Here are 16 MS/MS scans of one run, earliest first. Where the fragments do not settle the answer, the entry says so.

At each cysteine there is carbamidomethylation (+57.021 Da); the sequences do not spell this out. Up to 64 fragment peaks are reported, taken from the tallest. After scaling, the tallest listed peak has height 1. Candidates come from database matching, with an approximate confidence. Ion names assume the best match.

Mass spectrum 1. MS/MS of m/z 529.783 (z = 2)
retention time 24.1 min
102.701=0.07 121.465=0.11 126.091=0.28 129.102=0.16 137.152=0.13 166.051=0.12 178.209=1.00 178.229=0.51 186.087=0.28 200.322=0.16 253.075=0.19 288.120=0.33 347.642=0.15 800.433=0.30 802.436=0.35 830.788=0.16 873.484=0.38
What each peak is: 873.484 y7 | 802.436 y6 | 186.087 b2 | 129.102 y1-H2O
Best match: NAAANDK(gg)LK
Confidence: probable, 85%
Mods: a diglycine remnant of ubiquitin on K7
Chemical formula: C43H75N15O16
Calculated monoisotopic mass: 1057.5516 Da
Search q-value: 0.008

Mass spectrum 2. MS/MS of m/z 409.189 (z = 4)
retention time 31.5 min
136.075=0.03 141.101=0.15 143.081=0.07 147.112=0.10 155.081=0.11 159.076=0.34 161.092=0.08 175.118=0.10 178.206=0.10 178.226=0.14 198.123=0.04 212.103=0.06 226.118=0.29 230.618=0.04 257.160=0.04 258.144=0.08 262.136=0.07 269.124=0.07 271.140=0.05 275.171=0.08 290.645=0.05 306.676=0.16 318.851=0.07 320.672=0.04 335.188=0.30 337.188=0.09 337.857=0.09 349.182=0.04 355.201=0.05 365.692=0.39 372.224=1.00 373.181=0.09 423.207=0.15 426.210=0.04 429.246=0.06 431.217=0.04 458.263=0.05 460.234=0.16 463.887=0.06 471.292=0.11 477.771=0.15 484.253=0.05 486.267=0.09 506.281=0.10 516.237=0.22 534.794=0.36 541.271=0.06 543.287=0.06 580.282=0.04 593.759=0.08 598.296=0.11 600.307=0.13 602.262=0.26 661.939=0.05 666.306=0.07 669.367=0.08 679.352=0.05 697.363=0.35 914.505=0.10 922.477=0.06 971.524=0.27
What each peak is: 365.692 y6^2 | 602.262 y11^2 | 516.237 y9^2 | 460.234 y4 | 423.207 y7^2 | 175.118 y1 | 161.092 a2 | 593.759 y11-NH3^2 | 431.217 b3 | 230.618 y4^2
Best match: STK(gg)GDGEDNRPGMR
Confidence: probable, 90%
Mods: a diglycine remnant of ubiquitin on K3
Chemical formula: C62H104N24O26S
Calculated monoisotopic mass: 1632.7274 Da
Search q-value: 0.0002

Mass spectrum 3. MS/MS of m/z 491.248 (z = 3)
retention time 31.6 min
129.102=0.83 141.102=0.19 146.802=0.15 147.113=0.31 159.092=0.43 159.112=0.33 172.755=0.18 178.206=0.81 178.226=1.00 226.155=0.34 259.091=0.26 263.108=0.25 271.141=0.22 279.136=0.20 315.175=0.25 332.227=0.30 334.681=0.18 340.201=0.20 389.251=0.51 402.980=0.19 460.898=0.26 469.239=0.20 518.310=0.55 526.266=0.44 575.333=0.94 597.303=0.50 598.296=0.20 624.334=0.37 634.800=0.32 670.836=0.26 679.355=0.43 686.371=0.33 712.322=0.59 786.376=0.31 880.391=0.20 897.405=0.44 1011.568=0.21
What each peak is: 575.333 y3 | 129.102 y1-H2O | 712.322 b7 | 389.251 y2 | 597.303 b6 | 526.266 b5 | 897.405 b9 | 159.092 imm(W) | 226.155 b2 | 686.371 y4-NH3 | 147.113 y1 | 469.239 b4 | 340.201 b3 | 880.391 b9-NH3
Best match: KPNEGADGQWK(gg)K
Confidence: secure, 98%
Mods: a diglycine remnant of ubiquitin on K11
Chemical formula: C63H98N20O21
Calculated monoisotopic mass: 1470.7215 Da
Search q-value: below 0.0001

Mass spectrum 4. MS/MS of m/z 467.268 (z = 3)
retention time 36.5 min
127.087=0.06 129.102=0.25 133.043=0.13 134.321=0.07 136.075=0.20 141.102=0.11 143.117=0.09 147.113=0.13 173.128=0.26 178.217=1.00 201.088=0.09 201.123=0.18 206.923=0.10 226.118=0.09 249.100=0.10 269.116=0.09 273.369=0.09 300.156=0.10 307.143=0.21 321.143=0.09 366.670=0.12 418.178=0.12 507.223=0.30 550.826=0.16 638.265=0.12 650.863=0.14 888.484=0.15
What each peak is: 129.102 y1-H2O | 550.826 y10^2 | 888.484 y8 | 650.863 y12^2 | 147.113 y1 | 300.156 b3 | 143.117 a2
Best match: VAEVLEGK(gg)GAGKK
Confidence: uncertain, 50%
Next best: VAEVLEGKGAGK(gg)K, outside chance, 35%
Positional isomers that this scan does not fully resolve.

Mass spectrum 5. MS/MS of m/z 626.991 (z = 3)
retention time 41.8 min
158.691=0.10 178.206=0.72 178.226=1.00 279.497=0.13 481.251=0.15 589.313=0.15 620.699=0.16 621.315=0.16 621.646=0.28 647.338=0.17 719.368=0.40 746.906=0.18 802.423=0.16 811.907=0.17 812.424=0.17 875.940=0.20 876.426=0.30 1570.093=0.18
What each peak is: 719.368 y6 | 621.646 precursor-NH3^3+i | 875.940 y14^2 | 746.906 y12^2 | 621.315 precursor-NH3^3 | 802.423 y13-H2O^2 | 481.251 y7^2
Best match: KEESISLMK(gg)ETEGKR
Confidence: probable, 85%
Mods: a diglycine remnant of ubiquitin on K9
Chemical formula: C77H135N23O29S
Calculated monoisotopic mass: 1877.9517 Da
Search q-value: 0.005

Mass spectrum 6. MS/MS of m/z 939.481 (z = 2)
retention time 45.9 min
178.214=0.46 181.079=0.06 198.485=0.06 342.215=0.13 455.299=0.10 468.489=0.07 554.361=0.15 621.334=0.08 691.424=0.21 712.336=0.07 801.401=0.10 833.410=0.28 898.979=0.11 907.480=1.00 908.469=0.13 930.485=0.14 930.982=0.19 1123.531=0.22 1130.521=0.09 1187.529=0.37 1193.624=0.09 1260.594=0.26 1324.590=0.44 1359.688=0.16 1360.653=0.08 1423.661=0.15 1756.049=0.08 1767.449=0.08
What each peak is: 907.480 precursor-CH4SO^2 | 1324.590 y12 | 1187.529 y11 | 833.410 y14^2 | 1260.594 y12-CH4SO | 1123.531 y11-CH4SO | 691.424 b5 | 930.982 precursor-NH3^2 | 1423.661 y13 | 554.361 b4 | 930.485 precursor-H2O^2 | 342.215 internal VK(gg) | 801.401 y14-CH4SO^2 | 455.299 b3 | 1193.624 b11 | 1130.521 y10 | 621.334 y5-CH4SO | 712.336 y13^2
Best match: LVK(gg)VHGGTTADM(ox)IYSR
Confidence: probable, 90%
Mods: a diglycine remnant of ubiquitin on K3 and oxidation on M12
Chemical formula: C80H132N24O26S
Calculated monoisotopic mass: 1876.9465 Da
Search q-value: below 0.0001

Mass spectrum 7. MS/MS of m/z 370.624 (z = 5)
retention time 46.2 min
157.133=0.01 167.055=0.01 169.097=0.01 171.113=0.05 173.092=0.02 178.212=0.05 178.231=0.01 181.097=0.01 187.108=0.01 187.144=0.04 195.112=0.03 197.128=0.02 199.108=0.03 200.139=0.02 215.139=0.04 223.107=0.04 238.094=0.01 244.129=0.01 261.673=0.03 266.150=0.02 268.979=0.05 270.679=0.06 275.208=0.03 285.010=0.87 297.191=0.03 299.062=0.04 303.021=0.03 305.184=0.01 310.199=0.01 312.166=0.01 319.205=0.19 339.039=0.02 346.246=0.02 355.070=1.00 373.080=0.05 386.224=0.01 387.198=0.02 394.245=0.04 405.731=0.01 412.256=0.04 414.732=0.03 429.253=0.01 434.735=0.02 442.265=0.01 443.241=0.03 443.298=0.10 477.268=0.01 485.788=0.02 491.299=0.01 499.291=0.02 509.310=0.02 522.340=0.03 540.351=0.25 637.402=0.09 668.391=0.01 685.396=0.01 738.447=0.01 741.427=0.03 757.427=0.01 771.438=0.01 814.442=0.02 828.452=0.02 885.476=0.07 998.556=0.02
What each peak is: 540.351 y5 | 319.205 y6^2 | 443.298 y4 | 637.402 y6 | 885.476 b8 | 270.679 y5^2 | 394.245 internal PPAK | 297.191 internal PAK | 443.241 b8^2 | 275.208 y2 | 346.246 y3 | 814.442 b7 | 998.556 b9 | 434.735 b8-NH3^2 | 387.198 b3 | 266.150 internal PPA | 491.299 internal PPPAK | 738.447 y7 | 442.265 internal KLEA | 685.396 b6
Best match: GSK(gg)GKLEAIITPPPAKK
Confidence: favoured, 80%
Next best: GSKGK(gg)LEAIITPPPAKK, outside chance, 20%
Positional isomers that this scan does not fully resolve.

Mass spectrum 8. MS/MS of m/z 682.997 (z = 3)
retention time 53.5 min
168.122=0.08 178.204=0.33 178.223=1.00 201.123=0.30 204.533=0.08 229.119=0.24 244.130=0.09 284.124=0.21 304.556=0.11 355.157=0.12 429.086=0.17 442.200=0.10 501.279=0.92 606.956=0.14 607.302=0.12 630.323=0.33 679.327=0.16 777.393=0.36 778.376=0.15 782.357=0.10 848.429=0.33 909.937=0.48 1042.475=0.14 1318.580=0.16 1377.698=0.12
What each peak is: 501.279 y5 | 909.937 y17^2 | 777.393 y7 | 630.323 y6 | 848.429 y8 | 201.123 a2 | 229.119 b2 | 284.124 internal PAD | 606.956 y17^3
Best match: VEPADASGTEK(gg)AFEPATGR
Confidence: probable, 90%
Mods: a diglycine remnant of ubiquitin on K11
Chemical formula: C86H135N25O33
Calculated monoisotopic mass: 2045.9654 Da
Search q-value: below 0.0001

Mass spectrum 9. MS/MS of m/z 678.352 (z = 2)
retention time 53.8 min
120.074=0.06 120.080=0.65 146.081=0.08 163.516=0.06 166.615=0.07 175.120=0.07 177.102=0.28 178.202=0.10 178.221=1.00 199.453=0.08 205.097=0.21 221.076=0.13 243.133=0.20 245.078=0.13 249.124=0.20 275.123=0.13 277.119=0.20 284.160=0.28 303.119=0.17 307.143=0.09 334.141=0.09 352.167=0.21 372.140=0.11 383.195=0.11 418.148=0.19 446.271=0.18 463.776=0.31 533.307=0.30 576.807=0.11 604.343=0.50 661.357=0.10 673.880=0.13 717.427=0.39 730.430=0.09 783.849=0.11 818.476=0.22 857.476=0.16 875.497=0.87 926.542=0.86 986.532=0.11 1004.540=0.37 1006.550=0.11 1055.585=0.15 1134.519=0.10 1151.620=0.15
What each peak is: 875.497 y8 | 120.080 imm(F) | 604.343 y5 | 717.427 y6 | 1004.540 y9 | 533.307 y4 | 177.102 a2 | 818.476 y7 | 205.097 b2 | 352.167 b3 | 277.119 internal FE | 249.124 internal FE-CO | 446.271 y3 | 986.532 y9-H2O | 334.141 internal FEG
Best match: GFFEGTIASK(gg)GK
Confidence: favoured, 65%
Next best: GFFEGTIASKGK(gg), outside chance, 35%
Positional isomers that this scan does not fully resolve.

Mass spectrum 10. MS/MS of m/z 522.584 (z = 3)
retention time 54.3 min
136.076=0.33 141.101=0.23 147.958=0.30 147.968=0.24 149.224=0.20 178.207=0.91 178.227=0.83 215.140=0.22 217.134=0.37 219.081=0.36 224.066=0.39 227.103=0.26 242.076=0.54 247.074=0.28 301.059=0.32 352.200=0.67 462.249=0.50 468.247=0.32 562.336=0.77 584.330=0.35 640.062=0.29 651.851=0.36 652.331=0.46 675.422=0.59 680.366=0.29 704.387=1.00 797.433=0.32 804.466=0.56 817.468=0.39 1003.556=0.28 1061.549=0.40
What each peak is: 704.387 y4 | 462.249 y3 | 817.468 y5 | 219.081 a2 | 247.074 b2
Best match: MDASTGDAIK(gg)TWR
Confidence: probable, 90%
Mods: a diglycine remnant of ubiquitin on K10
Chemical formula: C65H104N20O23S
Calculated monoisotopic mass: 1564.7304 Da
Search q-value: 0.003

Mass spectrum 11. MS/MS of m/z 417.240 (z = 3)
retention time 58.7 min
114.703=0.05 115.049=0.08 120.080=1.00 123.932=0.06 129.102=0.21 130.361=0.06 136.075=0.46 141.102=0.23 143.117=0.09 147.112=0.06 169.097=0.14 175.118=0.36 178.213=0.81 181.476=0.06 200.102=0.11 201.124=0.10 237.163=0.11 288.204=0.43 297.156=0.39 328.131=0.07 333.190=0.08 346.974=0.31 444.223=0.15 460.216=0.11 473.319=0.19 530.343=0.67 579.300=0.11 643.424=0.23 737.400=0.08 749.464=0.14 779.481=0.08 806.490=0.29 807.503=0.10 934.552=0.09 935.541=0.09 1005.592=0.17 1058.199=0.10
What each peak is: 120.080 imm(F) | 530.343 y3 | 136.075 imm(Y) | 288.204 y2 | 297.156 internal PAQ | 175.118 y1 | 806.490 y5 | 643.424 y4 | 141.102 internal PA-CO | 1005.592 y7 | 444.223 b4 | 169.097 internal PA | 200.102 internal AQ | 934.552 y6
Best match: FPAQYLK(gg)LR
Confidence: secure, 99%
Mods: a diglycine remnant of ubiquitin on K7
Chemical formula: C59H92N16O14
Calculated monoisotopic mass: 1248.6979 Da
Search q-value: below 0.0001

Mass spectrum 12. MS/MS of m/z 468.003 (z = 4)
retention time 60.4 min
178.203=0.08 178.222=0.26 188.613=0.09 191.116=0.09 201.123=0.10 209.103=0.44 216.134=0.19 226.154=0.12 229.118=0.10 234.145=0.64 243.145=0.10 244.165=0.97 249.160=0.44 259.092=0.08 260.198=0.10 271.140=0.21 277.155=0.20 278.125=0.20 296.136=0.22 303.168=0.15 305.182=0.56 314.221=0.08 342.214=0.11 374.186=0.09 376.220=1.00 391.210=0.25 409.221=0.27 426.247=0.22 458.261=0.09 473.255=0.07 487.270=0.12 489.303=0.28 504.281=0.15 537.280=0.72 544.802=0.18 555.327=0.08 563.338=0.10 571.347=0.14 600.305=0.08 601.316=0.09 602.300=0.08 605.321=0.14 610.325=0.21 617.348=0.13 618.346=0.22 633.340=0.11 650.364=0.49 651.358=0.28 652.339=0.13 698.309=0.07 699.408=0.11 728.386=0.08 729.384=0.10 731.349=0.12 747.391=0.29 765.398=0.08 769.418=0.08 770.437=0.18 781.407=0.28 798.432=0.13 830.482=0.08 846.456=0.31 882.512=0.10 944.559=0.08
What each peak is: 376.220 y4 | 537.280 b5 | 234.145 y2 | 305.182 y3 | 650.364 b6 | 209.103 b2 | 846.456 y8 | 747.391 y7 | 489.303 y5 | 781.407 b7 | 409.221 b4 | 391.210 b7^2 | 296.136 b3 | 618.346 y6 | 610.325 y10^2 | 278.125 b3-H2O | 216.134 y2-H2O | 544.802 y9^2 | 487.270 internal IMK(gg) | 633.340 b6-NH3 | 342.214 internal K(gg)V | 201.123 internal SI | 229.118 internal VE | 729.384 y7-H2O | 188.613 y4^2 | 374.186 internal MK(gg) | 601.316 y6-NH3 | 602.300 internal MK(gg)VE | 314.221 internal K(gg)V-CO | 259.092 internal EE | 473.255 internal MK(gg)V
Best match: AHSIQIMK(gg)VEEIAASK
Confidence: secure, 99%
Mods: a diglycine remnant of ubiquitin on K8
Chemical formula: C80H137N23O26S
Calculated monoisotopic mass: 1867.9826 Da
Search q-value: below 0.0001

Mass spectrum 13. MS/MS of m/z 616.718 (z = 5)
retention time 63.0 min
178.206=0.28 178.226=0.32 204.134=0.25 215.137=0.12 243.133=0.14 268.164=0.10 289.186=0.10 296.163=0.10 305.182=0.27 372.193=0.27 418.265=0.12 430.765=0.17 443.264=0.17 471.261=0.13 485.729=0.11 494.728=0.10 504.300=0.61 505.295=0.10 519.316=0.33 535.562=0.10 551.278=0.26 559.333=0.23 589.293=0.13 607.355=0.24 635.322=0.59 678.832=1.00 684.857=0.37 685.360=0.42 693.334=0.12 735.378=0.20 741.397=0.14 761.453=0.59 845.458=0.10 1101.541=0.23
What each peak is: 678.832 y11^2 | 635.322 b12^2 | 685.360 b13^2+i | 684.857 b13^2 | 551.278 b10^2 | 1101.541 b10 | 735.378 y12^2 | 741.397 b14^2 | 693.334 internal PSK(gg)EH | 485.729 b9-H2O^2 | 289.186 y3 | 494.728 b9^2 | 268.164 internal PAV
Best match: HALDAHQQSIPAVLEIPSK(gg)EHPYDAAK
Confidence: favoured, 75%
Next best: HALDAHQQSIPAVLEIPSKEHPYDAAK(gg), outside chance, 10%
Positional isomers that this scan does not fully resolve.

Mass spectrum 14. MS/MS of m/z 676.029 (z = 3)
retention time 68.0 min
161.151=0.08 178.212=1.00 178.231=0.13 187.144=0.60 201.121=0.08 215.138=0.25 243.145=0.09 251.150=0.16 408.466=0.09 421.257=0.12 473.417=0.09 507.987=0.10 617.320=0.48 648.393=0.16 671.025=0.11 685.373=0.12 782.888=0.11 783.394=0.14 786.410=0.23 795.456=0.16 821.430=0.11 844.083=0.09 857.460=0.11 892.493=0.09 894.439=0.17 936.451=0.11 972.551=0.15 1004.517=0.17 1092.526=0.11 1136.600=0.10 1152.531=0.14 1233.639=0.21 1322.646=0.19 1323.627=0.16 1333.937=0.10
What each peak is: 786.410 y7 | 1004.517 y9 | 685.373 y6 | 821.430 b14^2 | 857.460 y8
Best match: QAIK(gg)ELPQFATGENLPR
Confidence: probable, 90%
Mods: a diglycine remnant of ubiquitin on K4
Chemical formula: C89H144N26O28
Calculated monoisotopic mass: 2025.0643 Da
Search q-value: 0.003

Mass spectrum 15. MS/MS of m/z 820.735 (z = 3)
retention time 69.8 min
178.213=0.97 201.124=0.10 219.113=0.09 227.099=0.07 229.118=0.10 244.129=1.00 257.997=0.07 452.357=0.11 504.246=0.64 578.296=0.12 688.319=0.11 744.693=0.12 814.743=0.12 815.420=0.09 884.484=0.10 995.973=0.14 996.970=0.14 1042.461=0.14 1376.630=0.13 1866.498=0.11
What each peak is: 995.973 y16^2 | 1042.461 y9 | 744.693 y18^3 | 814.743 precursor-H2O^3 | 688.319 y12^2 | 229.118 b2 | 201.124 a2
Best match: EVLQK(gg)EMLPHVGVSDFCETK
Confidence: uncertain, 60%

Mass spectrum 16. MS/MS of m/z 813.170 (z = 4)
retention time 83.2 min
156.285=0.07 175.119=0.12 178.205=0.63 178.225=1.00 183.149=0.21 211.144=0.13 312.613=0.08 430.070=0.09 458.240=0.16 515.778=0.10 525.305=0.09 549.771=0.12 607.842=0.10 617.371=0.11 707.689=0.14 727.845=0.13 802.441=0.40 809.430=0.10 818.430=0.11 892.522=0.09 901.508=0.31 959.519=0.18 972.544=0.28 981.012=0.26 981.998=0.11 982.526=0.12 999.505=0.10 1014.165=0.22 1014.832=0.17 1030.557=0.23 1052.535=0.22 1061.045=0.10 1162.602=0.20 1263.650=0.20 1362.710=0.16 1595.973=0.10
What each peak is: 981.012 y17^2 | 1030.557 b11 | 1162.602 y9 | 1263.650 y10 | 959.519 b10 | 458.240 y4 | 1362.710 y11 | 707.689 y18^3 | 175.119 y1 | 818.430 y14^2 | 809.430 y14-H2O^2 | 525.305 b6
Best match: APGSLVISAYAVCPDITATVTPDLK(gg)HPEGR
Confidence: probable, 90%
Mods: a diglycine remnant of ubiquitin on K25
Chemical formula: C142H229N39O46S
Calculated monoisotopic mass: 3248.6500 Da
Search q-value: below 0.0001

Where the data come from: The specimen is from Homo sapiens. Conditions of this sample: strain: HEK293T; material: cells; genotype: mysterin wild type overexpression; extract: K-ε-GG ubiquitin remnant peptide enrichment. Protein digestion was performed with trypsin. The mass spectrometer used was Orbitrap Fusion Lumos, with HCD as the fragmentation method.